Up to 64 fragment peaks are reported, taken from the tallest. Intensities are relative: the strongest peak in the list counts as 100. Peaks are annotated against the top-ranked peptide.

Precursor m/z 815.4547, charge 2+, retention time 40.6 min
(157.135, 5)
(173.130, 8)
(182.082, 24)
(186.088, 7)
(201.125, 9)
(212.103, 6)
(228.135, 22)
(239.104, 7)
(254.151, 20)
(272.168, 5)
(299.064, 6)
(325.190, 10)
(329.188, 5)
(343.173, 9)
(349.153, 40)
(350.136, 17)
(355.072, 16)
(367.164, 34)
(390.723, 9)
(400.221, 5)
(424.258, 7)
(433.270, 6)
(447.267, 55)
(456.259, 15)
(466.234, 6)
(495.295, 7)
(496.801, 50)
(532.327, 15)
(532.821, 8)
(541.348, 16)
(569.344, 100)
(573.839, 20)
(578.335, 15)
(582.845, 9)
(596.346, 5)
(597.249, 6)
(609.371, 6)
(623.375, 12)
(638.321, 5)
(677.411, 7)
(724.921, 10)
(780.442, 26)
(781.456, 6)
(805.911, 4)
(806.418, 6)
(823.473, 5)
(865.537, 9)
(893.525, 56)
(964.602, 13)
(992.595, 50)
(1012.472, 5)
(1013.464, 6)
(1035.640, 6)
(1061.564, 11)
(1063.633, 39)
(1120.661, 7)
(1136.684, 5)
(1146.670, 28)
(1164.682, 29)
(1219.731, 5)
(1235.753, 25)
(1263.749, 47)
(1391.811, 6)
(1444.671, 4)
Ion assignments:
173.130	int(TV-CO)
182.082	y1
186.088	int(QG)
201.125	int(TV)
212.103	int(PN)
228.135	int(NL)
239.104	y2
325.190	int(IPN)
343.173	b3
349.153	y3-H2O
350.136	y3-NH3
367.164	y3
390.723	b7(2+)
400.221	int(ATVQ)
424.258	int(PNLV)
447.267	b8(2+)
456.259	b4
466.234	y4
495.295	int(PNLVA)
496.801	b9(2+)
541.348	a5
569.344	b5
573.839	b11-H2O(2+)
582.845	b11(2+)
596.346	int(PNLVAT)
623.375	b12-H2O(2+)
638.321	y6
724.921	b14(2+)
780.442	b7
865.537	a8
893.525	b8
964.602	a9
992.595	b9
1035.640	a10
1061.564	y10
1063.633	b10
1136.684	a11
1146.670	b11-H2O
1164.682	b11
1235.753	a12
1263.749	b12
1391.811	b13
Candidates, best first:
  RADLIPNLVATVQGY (near certain)
Modified residues: none
Precursor error: +3.8 ppm
Matched intensity: 84%
Cleavages seen: 11 of 14
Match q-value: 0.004
From protein: LemA protein (SAMN05444581_101486, A0A1I3WB89)
Location: 62-76
Termini: one end was not made by the enzyme
Residues the ladder does not order: R1-D3, P6-N7

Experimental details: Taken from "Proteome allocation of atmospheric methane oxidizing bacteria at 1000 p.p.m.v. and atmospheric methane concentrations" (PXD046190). Species listed for the study: Methylocystis rosea SV97 and Methylocapsa palsarum. Lyophilized filter-grown cells sonicated in urea/SDC/TEAB, reduced with DTT, alkylated with IAA, digested with Lys-C and trypsin, SDC precipitated, C18 cleanup; label-free LC-MS/MS on Orbitrap Exploris 480. Conditions of this sample: strain: MG08; material: cells from filter culture. Digestion was done with trypsin. Acquired on Orbitrap Exploris 480 with HCD.